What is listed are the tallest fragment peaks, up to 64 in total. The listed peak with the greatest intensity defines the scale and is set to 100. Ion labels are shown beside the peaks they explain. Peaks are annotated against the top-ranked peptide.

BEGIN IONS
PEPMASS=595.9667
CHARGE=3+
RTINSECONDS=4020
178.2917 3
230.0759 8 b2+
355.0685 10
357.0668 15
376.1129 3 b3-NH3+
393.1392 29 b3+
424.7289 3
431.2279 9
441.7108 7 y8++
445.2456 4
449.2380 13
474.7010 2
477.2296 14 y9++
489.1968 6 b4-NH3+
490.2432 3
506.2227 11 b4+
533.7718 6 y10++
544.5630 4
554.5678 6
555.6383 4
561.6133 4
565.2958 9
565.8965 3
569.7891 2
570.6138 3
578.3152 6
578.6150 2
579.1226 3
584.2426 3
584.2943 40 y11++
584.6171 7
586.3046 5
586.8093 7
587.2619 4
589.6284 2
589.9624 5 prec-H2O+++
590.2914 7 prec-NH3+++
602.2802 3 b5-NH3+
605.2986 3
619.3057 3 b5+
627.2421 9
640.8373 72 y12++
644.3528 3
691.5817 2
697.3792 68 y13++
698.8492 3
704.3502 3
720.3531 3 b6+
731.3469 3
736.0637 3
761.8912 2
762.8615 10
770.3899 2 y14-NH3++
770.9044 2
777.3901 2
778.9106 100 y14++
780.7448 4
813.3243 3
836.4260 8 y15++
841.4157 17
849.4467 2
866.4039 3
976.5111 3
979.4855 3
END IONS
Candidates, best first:
1. NDYLLTLAAANAHQDR	99%
PTMs: none
Elemental formula: C76H120N24O26
Calculated mass: 1784.8806 Da
Explained intensity: 65%
Cleavages seen: 8 of 15
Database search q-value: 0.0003
Protein match: F-BAR and double SH3 domains protein 2 (Fchsd2, Q3USJ8)
Protein's organism: Mus musculus
Neutral mass: 1784.878 Da

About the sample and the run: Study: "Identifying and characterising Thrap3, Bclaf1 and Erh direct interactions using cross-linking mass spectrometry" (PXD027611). This one is from Mus musculus. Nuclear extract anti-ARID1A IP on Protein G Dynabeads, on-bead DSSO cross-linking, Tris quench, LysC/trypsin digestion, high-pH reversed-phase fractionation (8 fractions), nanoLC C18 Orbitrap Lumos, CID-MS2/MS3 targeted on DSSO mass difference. The sample: strain: mouse embryonic stem cells; material: nuclear extract; treatment: DSSO cross-linking; extract: anti-ARID1A immunoprecipitation, high-pH reversed-phase fractionated. The peptides result from digestion with trypsin. Instrument used: Orbitrap Fusion Lumos. Fragmentation used: CID.